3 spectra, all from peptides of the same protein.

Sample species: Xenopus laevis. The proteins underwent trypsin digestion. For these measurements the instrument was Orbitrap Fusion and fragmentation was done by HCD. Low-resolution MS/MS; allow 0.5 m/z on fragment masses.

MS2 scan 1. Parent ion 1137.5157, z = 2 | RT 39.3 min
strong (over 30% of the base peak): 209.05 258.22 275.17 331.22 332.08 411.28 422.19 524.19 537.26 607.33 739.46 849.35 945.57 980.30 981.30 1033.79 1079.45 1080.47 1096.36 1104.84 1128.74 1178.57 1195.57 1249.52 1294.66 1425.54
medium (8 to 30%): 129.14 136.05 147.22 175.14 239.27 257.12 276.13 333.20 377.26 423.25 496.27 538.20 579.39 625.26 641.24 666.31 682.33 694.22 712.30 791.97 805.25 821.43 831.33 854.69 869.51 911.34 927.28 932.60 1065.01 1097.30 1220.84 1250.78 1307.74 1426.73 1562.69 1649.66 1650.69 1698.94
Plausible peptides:
1. AHSDLTSHMVVANNMEDFQK: almost certain
Matched peaks: y1 +K (147.22); y2 +Q (275.17); y3 +F (422.19); y4 +D (537.26); y5 +E (666.31); y7 +NM (911.34); y9 +AN (1096.36); y10 +V (1195.57); y11 +V (1294.66); y12 +M (1425.54); y13 +H (1562.69); y14 +S (1649.66); y16++ +LT (932.60); y18++ +SD (1033.79); b2 +AH (209.05); b4 +SD (411.28); b5 +L (524.19); b6 +T (625.26); b7 +S (712.30); b8 +H (849.35); b9 +M (980.30); b10 +V (1079.45); b11 +V (1178.57); b12 +A (1249.52); b13++ +N (682.33); b14++ +N (739.46); b16++ +ME (869.51); y1-H2O (129.14); y2-H2O (257.12); b6-H2O (607.33); b7-H2O (694.22); b8-H2O (831.33); a5 (496.27); a8 (821.43); precursor-H2O++ (1128.74); b10 isotope (1080.47); y9 isotope (1097.30); y12 isotope (1426.73); y14 isotope (1650.69)

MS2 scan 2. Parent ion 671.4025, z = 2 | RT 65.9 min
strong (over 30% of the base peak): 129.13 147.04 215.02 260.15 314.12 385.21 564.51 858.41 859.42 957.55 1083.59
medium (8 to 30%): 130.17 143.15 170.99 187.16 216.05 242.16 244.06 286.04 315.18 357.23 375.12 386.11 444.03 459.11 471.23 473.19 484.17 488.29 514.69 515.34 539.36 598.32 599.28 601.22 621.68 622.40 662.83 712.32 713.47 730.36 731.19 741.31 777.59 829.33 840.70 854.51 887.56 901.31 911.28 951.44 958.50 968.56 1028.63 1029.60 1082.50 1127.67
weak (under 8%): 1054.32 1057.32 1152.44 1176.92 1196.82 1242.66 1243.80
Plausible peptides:
1. VDVAVKELLDLK: almost certain
Matched peaks: y1 +K (147.04); y2 +L (260.15); y3 +D (375.12); y4 +L (488.29); y5 +L (601.22); y6 +E (730.36); y7 +K (858.41); y8 +V (957.55); y9 +A (1028.63); y9++ (514.69); y10 +V (1127.67); y10++ (564.51); y11 +D (1242.66); b2 +VD (215.02); b3 +V (314.12); b4 +A (385.21); b5 +V (484.17); b7 +KE (741.31); b8 +L (854.51); b10 +LD (1082.50); b11++ +L (598.32); y1-H2O (129.13); y2-H2O (242.16); y4-NH3 (471.23); y6-H2O (712.32); a2 (187.16); a3 (286.04); y6 isotope (731.19); y8 isotope (958.50); y11 isotope (1243.80)

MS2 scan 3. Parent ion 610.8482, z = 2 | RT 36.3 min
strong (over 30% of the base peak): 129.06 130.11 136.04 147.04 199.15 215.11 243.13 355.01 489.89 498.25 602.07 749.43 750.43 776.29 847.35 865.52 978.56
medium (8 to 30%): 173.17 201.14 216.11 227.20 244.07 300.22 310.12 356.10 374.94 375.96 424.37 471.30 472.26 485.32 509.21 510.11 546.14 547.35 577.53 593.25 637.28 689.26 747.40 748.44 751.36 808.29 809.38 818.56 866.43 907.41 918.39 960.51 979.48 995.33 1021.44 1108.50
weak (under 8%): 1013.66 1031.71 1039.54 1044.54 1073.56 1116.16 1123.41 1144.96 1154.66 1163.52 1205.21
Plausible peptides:
1. ELLDLKAQYK: almost certain
Matched peaks: y1 +K (147.04); y2 +Y (310.12); y4 +AQ (509.21); y5 +K (637.28); y6 +L (750.43); y6++ (375.96); y7 +D (865.52); y8 +L (978.56); y8++ (489.89); b2 +EL (243.13); b4 +LD (471.30); y1-H2O (129.06); y7-H2O++ (424.37); y8-H2O (960.51); y9-H2O (1073.56); a2 (215.11); precursor-H2O++ (602.07); imm. Y (136.04); y6 isotope (751.36); y7 isotope (866.43); y8 isotope (979.48)

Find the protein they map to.
Bifunctional glutamate/proline--tRNA ligase (eprs1.L, A0A8J1KP01).